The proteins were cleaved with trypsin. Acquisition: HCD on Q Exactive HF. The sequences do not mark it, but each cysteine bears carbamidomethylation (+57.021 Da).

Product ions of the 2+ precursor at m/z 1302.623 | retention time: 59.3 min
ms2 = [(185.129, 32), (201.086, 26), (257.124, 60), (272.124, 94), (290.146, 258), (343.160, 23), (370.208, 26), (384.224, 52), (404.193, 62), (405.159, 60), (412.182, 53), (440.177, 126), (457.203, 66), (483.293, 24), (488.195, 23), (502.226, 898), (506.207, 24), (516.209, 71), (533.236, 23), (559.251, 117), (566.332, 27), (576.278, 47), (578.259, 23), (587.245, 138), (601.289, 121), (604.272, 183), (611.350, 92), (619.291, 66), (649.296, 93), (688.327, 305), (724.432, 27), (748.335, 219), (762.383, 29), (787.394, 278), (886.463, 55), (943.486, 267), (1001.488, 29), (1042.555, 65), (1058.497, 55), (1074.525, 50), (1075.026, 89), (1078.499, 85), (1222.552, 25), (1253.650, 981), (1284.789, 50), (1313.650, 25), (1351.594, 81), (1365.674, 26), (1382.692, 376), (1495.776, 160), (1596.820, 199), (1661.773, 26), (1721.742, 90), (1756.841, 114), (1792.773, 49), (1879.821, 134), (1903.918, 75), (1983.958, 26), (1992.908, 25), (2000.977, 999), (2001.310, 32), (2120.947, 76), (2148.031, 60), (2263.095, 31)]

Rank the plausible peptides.
AEAANFPFCTIEPNVGVVSVPDDR
Conf.: confident

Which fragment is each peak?
290.146 (y2), 502.226 (y4), 601.289 (y5), 688.327 (y6), 787.394 (y7), 886.463 (y8), 943.486 (y9), 1042.555 (y10), 1253.650 (y12), 1382.692 (y13), 1495.776 (y14), 1596.820 (y15), 1756.841 (y16), 1903.918 (y17), 2000.977 (y18), 2148.031 (y19), 1074.525 (y19++), 201.086 (b2), 272.124 (b3), 343.160 (b4), 457.203 (b5), 604.272 (b6), 1222.552 (b11), 1351.594 (b12), 1661.773 (b15), 1365.674 (y13-NH3), 1983.958 (y18-NH3), 440.177 (b5-NH3), 587.245 (b6-NH3), 576.278 (a6), 257.124 (internal AAN), 370.208 (internal NVGV), 404.193 (internal AANF), 405.159 (internal PFC), 506.207 (internal PFCT), 566.332 (internal PNVGVV), 619.291 (internal PFCTI), 748.335 (internal PFCTIE), 1075.026 (y19++ isotope)
Probably co-isolated: AIAQVGAISAGNDEEVGQMIANAMDK (2+, m/z 1302.13): 185.129 (b2), 384.224 (b4), 483.293 (b5), 578.259 (y5), 611.350 (b7), 649.296 (y6), 724.432 (b8), 762.383 (y7), 1078.499 (y10), 1721.742 (y16), 1792.773 (y17), 1879.821 (y18), 1992.908 (y19), 2120.947 (y21)